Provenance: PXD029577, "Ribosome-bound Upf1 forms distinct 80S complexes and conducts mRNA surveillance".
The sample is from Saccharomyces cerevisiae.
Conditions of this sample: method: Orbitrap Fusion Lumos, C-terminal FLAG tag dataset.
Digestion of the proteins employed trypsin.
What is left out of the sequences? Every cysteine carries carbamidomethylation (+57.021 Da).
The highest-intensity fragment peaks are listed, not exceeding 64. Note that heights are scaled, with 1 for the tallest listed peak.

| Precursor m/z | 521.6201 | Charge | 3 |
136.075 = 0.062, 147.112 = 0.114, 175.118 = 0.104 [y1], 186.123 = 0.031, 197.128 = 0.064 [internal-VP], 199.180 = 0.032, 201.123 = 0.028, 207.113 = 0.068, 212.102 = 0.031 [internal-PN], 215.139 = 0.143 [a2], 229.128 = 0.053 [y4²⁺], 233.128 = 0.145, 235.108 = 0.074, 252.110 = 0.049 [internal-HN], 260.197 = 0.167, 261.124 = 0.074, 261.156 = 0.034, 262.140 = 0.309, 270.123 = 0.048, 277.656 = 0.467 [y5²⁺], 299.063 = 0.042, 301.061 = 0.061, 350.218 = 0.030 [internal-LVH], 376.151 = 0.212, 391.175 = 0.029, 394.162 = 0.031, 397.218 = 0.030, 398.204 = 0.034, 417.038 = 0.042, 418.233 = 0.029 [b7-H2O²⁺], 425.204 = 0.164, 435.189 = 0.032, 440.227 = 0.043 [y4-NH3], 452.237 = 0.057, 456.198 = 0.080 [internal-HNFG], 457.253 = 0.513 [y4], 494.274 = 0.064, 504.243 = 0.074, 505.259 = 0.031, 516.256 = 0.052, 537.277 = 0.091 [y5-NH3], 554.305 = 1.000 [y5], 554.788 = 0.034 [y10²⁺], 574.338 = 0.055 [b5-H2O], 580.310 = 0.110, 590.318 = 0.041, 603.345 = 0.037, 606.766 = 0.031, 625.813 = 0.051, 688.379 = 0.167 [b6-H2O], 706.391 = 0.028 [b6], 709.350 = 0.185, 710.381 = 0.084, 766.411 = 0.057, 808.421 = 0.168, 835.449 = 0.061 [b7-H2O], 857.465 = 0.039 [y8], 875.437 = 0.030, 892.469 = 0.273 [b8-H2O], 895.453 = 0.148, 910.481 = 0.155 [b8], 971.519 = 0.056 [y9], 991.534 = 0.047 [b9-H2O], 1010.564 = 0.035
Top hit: ELLVHNFGVPPNAR
Confidence: very strong, 99%
Mods: none; Chemical formula: C71H111N21O19; Mass error: +1.3 ppm; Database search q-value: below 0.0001; From protein: Ribosome biogenesis protein BRX1 (BRX1, Q08235); Taxon: Saccharomyces cerevisiae; Precursor neutral mass: 1561.838 Da; Order not shown by the fragments: E1-V4, F7-G8, P11-A13